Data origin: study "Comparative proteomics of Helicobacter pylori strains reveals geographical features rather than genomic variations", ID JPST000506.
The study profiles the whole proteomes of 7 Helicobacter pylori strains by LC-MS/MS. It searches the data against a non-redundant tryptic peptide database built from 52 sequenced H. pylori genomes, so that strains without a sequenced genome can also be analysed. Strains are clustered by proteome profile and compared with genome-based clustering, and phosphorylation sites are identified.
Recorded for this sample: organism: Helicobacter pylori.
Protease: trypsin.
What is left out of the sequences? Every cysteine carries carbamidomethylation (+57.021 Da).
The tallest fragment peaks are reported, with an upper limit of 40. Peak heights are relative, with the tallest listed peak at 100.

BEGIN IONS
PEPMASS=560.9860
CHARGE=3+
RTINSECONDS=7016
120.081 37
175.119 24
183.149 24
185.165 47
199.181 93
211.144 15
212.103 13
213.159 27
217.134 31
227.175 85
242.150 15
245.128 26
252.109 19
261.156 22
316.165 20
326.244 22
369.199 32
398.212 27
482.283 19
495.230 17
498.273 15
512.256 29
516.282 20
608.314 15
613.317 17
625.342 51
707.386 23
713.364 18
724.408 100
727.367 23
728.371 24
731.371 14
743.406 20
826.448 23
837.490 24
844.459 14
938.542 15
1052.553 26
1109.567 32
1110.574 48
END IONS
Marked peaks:
- y2 +NK, 261.156
- y3 +H, 398.212
- y4 +N, 512.256
- y5 +L, 625.342
- y6 +V, 724.408
- y7 +I, 837.490
- y8 +T, 938.542
- b2 +LP, 211.144
- b5 +FAS, 516.282
- b7 +LN, 743.406
- b8 +T, 844.459
- y4-NH3, 495.230
- y5-NH3, 608.314
- y6-NH3, 707.386
- b5-H2O, 498.273
- b8-H2O, 826.448
- a2, 183.149
- internal IV-CO, 185.165
- internal IV, 213.159
- internal PF-CO, 217.134
- internal PF, 245.128
- internal NH, 252.109
- internal PFA, 316.165
- internal IVL, 326.244
- Imm-F, 120.081
Possible identities:
  LPFASLNTIVLNHNK, probability 99%
Modifications: none; Molecular formula: C77H125N21O21; Monoisotopic mass: 1679.9359 Da; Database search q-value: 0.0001